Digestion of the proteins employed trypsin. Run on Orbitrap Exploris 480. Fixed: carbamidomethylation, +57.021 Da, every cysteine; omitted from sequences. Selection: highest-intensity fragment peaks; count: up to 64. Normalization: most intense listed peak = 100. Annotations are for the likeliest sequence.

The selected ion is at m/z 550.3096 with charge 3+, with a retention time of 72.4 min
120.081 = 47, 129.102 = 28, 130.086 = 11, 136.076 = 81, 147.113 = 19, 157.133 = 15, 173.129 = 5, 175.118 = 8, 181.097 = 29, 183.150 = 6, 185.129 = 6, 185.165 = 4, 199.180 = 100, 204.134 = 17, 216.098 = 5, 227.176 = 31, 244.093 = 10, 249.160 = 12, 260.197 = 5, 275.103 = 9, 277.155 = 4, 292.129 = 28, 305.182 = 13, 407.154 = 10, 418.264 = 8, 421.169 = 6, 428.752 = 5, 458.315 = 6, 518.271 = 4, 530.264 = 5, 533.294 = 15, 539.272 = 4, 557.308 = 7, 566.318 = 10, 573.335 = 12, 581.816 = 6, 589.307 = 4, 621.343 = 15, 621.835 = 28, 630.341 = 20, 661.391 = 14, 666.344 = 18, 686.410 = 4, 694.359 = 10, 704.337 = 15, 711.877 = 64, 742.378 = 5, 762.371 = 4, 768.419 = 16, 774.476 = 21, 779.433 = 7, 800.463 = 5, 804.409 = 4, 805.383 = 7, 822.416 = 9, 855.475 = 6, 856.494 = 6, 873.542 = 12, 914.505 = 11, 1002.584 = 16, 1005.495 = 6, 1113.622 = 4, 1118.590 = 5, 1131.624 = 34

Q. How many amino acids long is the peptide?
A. 14 residues long.

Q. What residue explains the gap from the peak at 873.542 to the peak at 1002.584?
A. Between the peaks lies a gap of 129.042, matching glutamate (E), for which the residue mass is 129.043.

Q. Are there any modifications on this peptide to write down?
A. No reportable modification.

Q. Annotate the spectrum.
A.
129.102,y1-H2O
130.086,y1-NH3
136.076,imm Y
147.113,y1
199.180,a2
204.134,y2
227.176,b2
249.160,LY-CO internal
277.155,LY internal
292.129,YQ internal
305.182,y3
418.264,y4
421.169,YQE internal
533.294,y5
557.308,y10-H2O 2+
566.318,y10 2+
621.343,y11-H2O 2+
621.835,y11-NH3 2+
630.341,y11 2+
661.391,y6
711.877,y12 2+
768.419,y13 2+
774.476,y7
873.542,y8
1002.584,y9
1113.622,y10-H2O
1131.624,y10

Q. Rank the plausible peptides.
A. LLYQEEVLKDITGK [99%]

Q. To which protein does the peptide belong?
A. Alpha-2-macroglobulin (LOC127362163, A0A8P4KEH9), residues 1292 to 1305.